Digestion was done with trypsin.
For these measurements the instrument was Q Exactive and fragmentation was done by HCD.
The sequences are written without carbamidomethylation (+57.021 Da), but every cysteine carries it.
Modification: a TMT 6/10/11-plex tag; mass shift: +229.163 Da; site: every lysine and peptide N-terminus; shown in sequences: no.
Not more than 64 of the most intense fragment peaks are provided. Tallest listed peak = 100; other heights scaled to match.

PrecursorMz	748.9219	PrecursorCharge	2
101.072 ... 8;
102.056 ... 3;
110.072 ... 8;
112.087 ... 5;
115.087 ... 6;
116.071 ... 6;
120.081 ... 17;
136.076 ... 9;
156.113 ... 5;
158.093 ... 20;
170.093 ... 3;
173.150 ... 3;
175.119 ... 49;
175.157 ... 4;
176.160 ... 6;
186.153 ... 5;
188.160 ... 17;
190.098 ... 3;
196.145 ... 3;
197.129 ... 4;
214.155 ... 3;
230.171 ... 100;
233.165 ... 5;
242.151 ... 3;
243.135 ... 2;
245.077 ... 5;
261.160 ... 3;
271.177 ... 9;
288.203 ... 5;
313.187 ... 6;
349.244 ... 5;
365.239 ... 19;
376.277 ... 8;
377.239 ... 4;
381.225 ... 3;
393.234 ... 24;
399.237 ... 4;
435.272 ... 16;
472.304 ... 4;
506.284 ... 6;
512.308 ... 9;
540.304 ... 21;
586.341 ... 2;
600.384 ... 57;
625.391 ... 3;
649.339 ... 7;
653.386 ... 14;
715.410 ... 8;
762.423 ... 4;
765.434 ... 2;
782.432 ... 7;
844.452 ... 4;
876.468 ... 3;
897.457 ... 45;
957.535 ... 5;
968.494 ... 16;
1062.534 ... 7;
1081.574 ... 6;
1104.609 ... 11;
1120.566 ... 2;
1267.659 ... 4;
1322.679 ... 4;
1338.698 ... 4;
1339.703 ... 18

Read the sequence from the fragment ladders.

Taking the precursor at m/z 748.9219 with its charge of 2+, we get a neutral mass of 1495.829 Da.

y ladder from the C-terminus, baseline water + proton = 19.018:
y1 175.119: +156.101 = R
y2 288.203: +113.084 = L/I
y? 600.384: +312.181 = a gap, not read here
y? 715.410: +115.026 = D
y? 844.452: +129.042 = E
y? 957.535: +113.083 = L/I
y? 1104.609: +147.074 = F
From: last y ion; to: whole peptide (MH+); difference: 392.23 = Y with the terminal +229.16

b ions in order from the N-terminus, measured from a proton (1.007):
b1 393.234: +392.227 = Y with the terminal +229.16
b2 540.304: +147.070 = F
b3 653.386: +113.082 = L/I
b4 782.432: +129.046 = E
b5 897.457: +115.025 = D
b6 968.494: +71.037 = A
b7 1081.574: +113.080 = L/I
End of the b ladder to MH+ - H2O: 397.25 = a gap, not read here

Joining the ladders at b 1081.574 and y 288.203: 128.07 = Q

The sequence assigned to this spectrum is YFLEDALQLR, and its computed mass is 1495.824 Da. These steps cannot tell L from I.

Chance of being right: 99%
Assignments: y1 = 175.119; y2 = 288.203; y5 = 600.384; y6 = 715.410; y7 = 844.452; y8 = 957.535; y9 = 1104.609; b1 = 393.234; b2 = 540.304; b3 = 653.386; b4 = 782.432; b5 = 897.457; b6 = 968.494; b7 = 1081.574; y1-NH3 = 158.093; y2-NH3 = 271.177; y3-NH3 = 399.237; a1 = 365.239; a2 = 512.308; a3 = 625.391; internal-LQ-CO = 214.155; internal-FL-CO = 233.165; internal-LQ = 242.151; internal-LE = 243.135; internal-ED = 245.077; internal-FL = 261.160; internal-ALQ = 313.187; immonium Q = 101.072; immonium E = 102.056; immonium R-NH3 = 112.087; immonium F = 120.081; immonium Y = 136.076; cleaved tag = 230.171